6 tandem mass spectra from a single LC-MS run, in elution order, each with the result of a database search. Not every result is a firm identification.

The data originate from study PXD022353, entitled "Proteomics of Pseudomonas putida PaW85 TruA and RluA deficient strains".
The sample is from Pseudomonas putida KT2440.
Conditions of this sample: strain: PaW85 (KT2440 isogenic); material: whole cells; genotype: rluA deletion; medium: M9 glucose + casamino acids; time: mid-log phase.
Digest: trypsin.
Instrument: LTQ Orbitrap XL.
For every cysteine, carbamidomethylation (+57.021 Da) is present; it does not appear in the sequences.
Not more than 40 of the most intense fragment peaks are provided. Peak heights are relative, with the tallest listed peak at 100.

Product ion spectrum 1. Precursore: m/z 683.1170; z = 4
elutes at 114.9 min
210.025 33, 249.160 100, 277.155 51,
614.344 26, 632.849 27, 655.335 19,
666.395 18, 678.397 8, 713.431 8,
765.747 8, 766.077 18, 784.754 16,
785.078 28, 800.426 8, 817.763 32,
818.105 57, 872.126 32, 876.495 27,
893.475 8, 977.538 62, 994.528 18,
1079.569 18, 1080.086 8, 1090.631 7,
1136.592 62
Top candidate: IYVGHGITTSVEDKHITYALRPEK isolated at M+2
P(correct): 0.99
Peak identities: 713.43 y6 | 876.50 y7 | 977.54 y8 | 1090.63 y9 | 614.34 y10^2+ | 678.40 y11^2+ | 800.43 y13^2+ | 893.48 y15^2+ | 994.53 y17^2+ | 1079.57 y19^2+ | 765.75 y20^3+ | 784.75 y21^3+ | 817.76 y22^3+ | 872.13 y23^3+ | 277.16 b2 | 818.11 b22^3+ | 249.16 a2 | 766.08 y20^3+ isotope

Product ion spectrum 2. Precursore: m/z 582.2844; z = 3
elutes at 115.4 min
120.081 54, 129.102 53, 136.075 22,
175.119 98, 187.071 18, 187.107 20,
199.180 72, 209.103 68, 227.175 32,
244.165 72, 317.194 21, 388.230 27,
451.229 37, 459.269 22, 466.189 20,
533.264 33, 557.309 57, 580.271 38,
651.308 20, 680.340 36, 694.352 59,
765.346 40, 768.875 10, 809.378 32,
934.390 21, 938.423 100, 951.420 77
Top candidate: KMIASYVGENAEFER isolated at M+1
P(correct): 0.99
Peak identities: 175.12 y1 | 451.23 y3 | 580.27 y4 | 651.31 y5 | 765.35 y6 | 951.42 y8 | 694.35 b6 | 934.39 y8-NH3 | 187.07 internal GE | 120.08 immonium F | 136.08 immonium Y

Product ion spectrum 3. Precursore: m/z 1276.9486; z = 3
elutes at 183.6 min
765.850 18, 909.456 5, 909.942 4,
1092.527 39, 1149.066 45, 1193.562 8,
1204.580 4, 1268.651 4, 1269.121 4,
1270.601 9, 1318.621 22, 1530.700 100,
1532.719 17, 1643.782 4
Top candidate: AAETASGYIQHHLQNLTYGQLPDGSWGFAHSAAEAK isolated at M+2
P(correct): 0.60
Peak identities: 1318.62 y13 | 1530.70 y15 | 765.85 y15^2+ | 1643.78 y16 | 1092.53 b20^2+ | 1149.07 b21^2+ | 909.46 b17-H2O^2+ | 909.94 b17-NH3^2+ | 1270.60 parent-NH3^3+

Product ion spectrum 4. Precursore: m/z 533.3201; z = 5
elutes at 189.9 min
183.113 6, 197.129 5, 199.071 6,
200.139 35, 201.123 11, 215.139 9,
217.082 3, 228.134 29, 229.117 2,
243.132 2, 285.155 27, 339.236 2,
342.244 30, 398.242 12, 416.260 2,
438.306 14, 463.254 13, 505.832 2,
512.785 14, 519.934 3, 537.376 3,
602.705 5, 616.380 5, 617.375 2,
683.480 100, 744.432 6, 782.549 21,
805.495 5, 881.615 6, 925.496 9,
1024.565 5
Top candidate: NLGLLSEQPVKTAEGLEVVPLKVVK isolated at M+2
P(correct): 0.90
Peak identities: 683.48 y6 | 342.24 y6^2+ | 782.55 y7 | 881.62 y8 | 505.83 y9^2+ | 805.50 y15^2+ | 602.71 y17^3+ | 228.13 b2 | 285.16 b3 | 398.24 b4 | 200.14 a2 | 183.11 internal LS-H2O | 197.13 internal PV | 199.07 internal SE-H2O | 201.12 internal LS | 215.14 internal LE-CO | 217.08 internal SE | 229.12 internal EV | 243.13 internal LE | 339.24 internal PLK | 438.31 internal VPLK | 537.38 internal PLKVV

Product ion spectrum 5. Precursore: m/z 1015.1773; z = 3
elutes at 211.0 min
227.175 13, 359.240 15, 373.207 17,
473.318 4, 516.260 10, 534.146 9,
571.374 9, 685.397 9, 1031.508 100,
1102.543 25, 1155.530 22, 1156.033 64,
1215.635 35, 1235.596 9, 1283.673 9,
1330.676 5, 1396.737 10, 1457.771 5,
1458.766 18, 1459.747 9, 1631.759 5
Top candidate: EISLPN(deam)MQHAIPAYYVIAPAEASSNLSR
P(correct): 0.35
Other possibilities: EISLPNMQ(deam)HAIPAYYVIAPAEASSNLSR, probability 0.20
The peaks do not settle the modification site.
Peak identities for the leading candidate: 1031.51 y10 | 516.26 y10^2+ | 1102.54 y11 | 1215.64 y12 | 1235.60 b11 | 1459.75 y14-H2O

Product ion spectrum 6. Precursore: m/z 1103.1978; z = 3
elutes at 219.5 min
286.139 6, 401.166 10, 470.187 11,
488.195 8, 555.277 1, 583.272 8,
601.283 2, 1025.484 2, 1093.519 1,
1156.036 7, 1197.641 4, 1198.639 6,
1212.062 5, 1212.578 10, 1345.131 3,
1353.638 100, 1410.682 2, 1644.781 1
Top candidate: DGLDSIPSVIMEGTDSDRAQEALAGEQQVFK isolated at M+1
P(correct): 0.60
Peak identities: 1025.48 y19^2+ | 1212.06 y22^2+ | 1353.64 y25^2+ | 286.14 b3 | 401.17 b4 | 488.20 b5 | 601.28 b6 | 1345.13 y25-NH3^2+ | 470.19 b5-H2O | 583.27 b6-H2O